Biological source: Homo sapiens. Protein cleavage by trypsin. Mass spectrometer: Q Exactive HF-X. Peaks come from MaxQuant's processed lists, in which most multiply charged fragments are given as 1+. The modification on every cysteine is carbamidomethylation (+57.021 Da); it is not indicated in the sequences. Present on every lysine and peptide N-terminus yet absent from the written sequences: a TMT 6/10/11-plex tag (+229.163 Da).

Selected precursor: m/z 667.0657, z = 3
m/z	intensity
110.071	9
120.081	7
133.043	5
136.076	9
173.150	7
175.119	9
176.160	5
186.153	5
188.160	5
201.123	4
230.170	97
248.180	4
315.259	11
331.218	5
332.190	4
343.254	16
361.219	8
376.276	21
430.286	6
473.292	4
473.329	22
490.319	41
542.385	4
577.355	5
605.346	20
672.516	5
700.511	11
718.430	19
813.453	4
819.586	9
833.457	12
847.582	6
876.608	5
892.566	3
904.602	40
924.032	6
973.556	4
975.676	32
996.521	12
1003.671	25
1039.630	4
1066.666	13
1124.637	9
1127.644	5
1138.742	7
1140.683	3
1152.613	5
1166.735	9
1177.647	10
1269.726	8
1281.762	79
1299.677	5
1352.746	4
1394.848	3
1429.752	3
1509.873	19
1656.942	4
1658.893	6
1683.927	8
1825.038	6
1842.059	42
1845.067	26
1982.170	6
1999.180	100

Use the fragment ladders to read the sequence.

The precursor ion (m/z 667.0657, charge 3+) has a neutral mass of 1998.175 Da.

y series | from C-terminus | start H2O + H+ (19.018):
y1 376.276: +357.258 = K(+229.16)
y2 490.319: +114.043 = N
y3 605.346: +115.027 = D
y4 718.430: +113.084 = L/I
y5 833.457: +115.027 = D
y6 996.521: +163.064 = Y
y? 1152.613: +156.092 = possibly R, or G + V (order not shown)
y? 1299.677: +147.064 = F
y? 1656.942: +357.265 = K(+229.16)
The last y ion falls 342.24 short of MH+, which corresponds to L/I with the terminal +229.16

b ladder as read from the N-terminus, with a proton (1.007) as the base:
b1 343.254: +342.247 = L/I with the terminal +229.16
b2 700.511: +357.257 = K(+229.16)
b3 847.582: +147.071 = F
b4 904.602: +57.020 = G
b5 1003.671: +99.069 = V
b6 1166.735: +163.064 = Y
b7 1281.762: +115.027 = D
b8 1394.848: +113.086 = L/I
b9 1509.873: +115.025 = D
MH+ less water exceeds the last b ion by 471.30, corresponding to possibly K(+229.16) + N (order not shown)

The assignment is LKFGVYDIDNK, and calculation gives its mass as 1998.176 Da. The masses do not tell L from I, so that choice is not read from the ladders.

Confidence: 0.99
Peak annotations: 120.081: imm F | 136.076: imm Y | 230.170: intact tag | 315.259: a(1) | 343.254: b(1) | 376.276: y(1) | 473.292: y(2)-NH3 | 490.319: y(2) | 605.346: y(3) | 672.516: a(2) | 700.511: b(2) | 718.430: y(4) | 819.586: a(3) | 833.457: y(5) | 847.582: b(3) | 876.608: a(4) | 904.602: b(4) | 975.676: a(5) | 996.521: y(6) | 1003.671: b(5) | 1138.742: a(6) | 1152.613: y(8) | 1166.735: b(6) | 1281.762: b(7) | 1299.677: y(9) | 1394.848: b(8) | 1509.873: b(9) | 1656.942: y(10) | 1999.180: precursor